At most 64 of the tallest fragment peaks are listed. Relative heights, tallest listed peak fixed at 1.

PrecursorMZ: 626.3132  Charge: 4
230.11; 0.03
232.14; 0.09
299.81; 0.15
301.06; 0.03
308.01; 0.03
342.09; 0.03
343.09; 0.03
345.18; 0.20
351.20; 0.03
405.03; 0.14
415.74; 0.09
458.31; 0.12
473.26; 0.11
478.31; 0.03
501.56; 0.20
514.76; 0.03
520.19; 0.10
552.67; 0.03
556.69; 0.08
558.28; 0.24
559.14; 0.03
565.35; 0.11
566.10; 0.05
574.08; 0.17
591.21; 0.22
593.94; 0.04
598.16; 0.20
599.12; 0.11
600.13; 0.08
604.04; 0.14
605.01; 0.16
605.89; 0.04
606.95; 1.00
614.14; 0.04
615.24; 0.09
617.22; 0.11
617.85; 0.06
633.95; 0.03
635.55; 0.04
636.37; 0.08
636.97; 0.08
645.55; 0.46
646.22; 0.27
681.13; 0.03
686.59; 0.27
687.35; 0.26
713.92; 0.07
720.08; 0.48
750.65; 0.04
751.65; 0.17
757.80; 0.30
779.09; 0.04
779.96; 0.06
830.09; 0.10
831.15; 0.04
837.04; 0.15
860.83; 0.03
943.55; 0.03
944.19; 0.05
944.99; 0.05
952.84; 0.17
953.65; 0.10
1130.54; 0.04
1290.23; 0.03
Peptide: [TMT6plex]-VC[Carbamidomethyl]DPEDGQC[Carbamidomethyl]PC[Carbamidomethyl]K[TMT6plex]PGVIGR - confident
Molecular formula: C98[13C]8H174N28[15N]2O33S3
Theoretical neutral mass: 2501.2231 Da
Precursor error: +0.2 ppm
Matched intensity: 49%
From protein: Cadherin EGF LAG seven-pass G-type receptor 2 (Celsr2, Q9R0M0)
Protein's organism: Mus musculus
Measured neutral mass: 2501.224 Da
Residues the ladder does not order: V1-D3, P4-E5, G7-Q8, P10-C11, P13-V15, G17-R18
Ion assignments:
y2: 232.14
y6^2: 299.81
a1: 301.06
y3: 345.18
y9^3: 405.03
b5^2: 415.74
y10^3: 458.31
b6^2: 473.26
y7^2: 478.31
y12^3: 520.19
y8^2 or y13^3: 558.28
y6: 598.16
b3: 604.04
y9^2: 606.95
b9^2: 645.55
y10^2: 686.59
b5: 830.09
b5 13C: 831.15
y13^2: 837.04
b12^2: 952.84
b8: 1130.54
b9: 1290.23

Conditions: The sample was obtained from Mus musculus. Enzyme used for proteolysis: trypsin. Peptides were fragmented with CID. Expect fragment mass errors of up to 0.5 m/z.